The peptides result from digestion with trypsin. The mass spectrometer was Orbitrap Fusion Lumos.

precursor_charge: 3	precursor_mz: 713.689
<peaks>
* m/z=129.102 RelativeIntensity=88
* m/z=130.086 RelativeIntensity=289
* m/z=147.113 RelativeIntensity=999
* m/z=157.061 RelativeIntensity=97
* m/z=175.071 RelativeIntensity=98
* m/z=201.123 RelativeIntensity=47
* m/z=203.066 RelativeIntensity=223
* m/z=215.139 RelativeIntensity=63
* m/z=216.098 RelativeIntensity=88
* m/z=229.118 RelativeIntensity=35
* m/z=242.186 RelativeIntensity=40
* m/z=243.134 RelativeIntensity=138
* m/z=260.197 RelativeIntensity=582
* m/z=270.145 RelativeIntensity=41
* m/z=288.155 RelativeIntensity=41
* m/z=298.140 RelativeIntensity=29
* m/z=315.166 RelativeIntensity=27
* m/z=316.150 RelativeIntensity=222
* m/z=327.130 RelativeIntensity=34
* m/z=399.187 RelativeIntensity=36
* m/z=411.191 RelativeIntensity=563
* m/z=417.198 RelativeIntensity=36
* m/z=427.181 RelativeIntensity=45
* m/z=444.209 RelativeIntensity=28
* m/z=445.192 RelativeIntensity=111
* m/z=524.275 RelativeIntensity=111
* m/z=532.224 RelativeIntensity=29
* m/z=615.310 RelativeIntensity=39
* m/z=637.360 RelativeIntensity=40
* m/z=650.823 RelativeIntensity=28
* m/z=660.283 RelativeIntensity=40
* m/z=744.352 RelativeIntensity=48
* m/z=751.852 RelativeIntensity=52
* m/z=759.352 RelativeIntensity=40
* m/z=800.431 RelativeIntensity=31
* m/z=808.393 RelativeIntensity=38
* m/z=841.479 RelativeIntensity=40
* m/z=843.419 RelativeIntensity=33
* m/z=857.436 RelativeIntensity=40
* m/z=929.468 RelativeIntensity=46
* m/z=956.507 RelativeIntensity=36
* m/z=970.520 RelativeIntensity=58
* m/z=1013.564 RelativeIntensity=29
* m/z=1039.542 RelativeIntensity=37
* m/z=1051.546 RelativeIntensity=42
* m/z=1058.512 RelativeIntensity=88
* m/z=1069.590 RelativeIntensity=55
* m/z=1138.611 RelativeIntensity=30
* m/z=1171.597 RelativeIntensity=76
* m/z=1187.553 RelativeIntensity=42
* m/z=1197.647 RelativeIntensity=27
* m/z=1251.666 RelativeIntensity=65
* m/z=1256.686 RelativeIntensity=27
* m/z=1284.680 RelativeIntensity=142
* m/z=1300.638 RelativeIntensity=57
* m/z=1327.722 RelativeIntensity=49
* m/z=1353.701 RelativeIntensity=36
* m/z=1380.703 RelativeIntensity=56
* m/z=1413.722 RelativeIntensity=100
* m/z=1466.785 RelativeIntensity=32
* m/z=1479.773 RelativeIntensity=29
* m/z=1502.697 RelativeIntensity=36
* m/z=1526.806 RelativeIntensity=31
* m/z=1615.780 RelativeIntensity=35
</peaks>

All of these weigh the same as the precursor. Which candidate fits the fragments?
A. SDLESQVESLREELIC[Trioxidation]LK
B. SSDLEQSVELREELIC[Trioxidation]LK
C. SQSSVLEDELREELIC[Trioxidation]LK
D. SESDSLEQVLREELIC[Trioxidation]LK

Candidate A, SDLESQVESLREELIC[Trioxidation]LK. The b and y ion matches total 19 for A, 14 for B, 11 for C and 10 for D.

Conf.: 90%
Assigned peaks: y1 at 147.113, y2 at 260.197, y3 at 411.191, y4 at 524.275, y5 at 637.360, y8 at 1051.546, y10 at 1251.666, y11 at 1380.703, y12 at 1479.773, b2 at 203.066, b3 at 316.150, b4 at 445.192, b5 at 532.224, b6 at 660.283, b7 at 759.352, b13 at 1502.697, b13(2+) at 751.852, b14 at 1615.780, b14(2+) at 808.393, y1-18 at 129.102, y1-17 at 130.086, y2-18 at 242.186, b3-18 at 298.140, b4-18 at 427.181, a2 at 175.071, a3 at 288.155, a4 at 417.198, internal-SL at 201.123, internal-LE-28 at 215.139, internal-SQ at 216.098, internal-DL at 229.118, internal-LE at 243.134, internal-SQV at 315.166, internal-ESQV at 444.209